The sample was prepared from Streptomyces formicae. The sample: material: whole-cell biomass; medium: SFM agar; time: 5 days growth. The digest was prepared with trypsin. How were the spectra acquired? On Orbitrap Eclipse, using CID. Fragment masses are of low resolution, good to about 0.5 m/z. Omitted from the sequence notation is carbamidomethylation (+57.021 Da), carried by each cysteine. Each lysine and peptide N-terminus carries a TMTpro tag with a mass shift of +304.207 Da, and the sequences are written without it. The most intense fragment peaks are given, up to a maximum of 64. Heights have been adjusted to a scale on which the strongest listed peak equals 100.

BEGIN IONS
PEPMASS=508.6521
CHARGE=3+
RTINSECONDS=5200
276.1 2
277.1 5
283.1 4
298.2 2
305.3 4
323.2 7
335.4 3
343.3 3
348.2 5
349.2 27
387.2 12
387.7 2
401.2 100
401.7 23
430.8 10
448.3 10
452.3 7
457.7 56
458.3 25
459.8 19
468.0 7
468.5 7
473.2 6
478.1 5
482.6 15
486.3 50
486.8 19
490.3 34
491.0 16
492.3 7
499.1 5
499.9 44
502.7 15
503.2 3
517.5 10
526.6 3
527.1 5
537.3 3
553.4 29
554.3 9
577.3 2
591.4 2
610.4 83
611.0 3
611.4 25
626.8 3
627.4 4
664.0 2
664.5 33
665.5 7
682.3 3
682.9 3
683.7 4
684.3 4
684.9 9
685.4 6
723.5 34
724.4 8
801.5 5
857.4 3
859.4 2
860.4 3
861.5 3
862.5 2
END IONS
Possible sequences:
#1 IVFHLGPLAPR [0.99]
Formula: C67[13C]7H119N17[15N]2O15
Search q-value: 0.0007
Protein match: Cupin (Cyclase/monooxygenase) (KY5_6670c, A0A291QJF4)
Residues: 107-117
Order taken from the database: I1-V2, P7-L8, A9-R11
What each peak is: {"b4^2": 401.2, "y6": 610.4, "b5^2": 457.7, "b6^2": 486.3, "y7": 723.5, "b3": 664.5, "y5": 553.4, "parent-H2O^3": 502.7, "y8^2": 430.8, "b2": 517.5, "y5 isotope": 554.3, "y7 isotope": 724.4, "b3 isotope": 665.5, "b4": 801.5, "y3": 343.3, "b8^2": 591.4}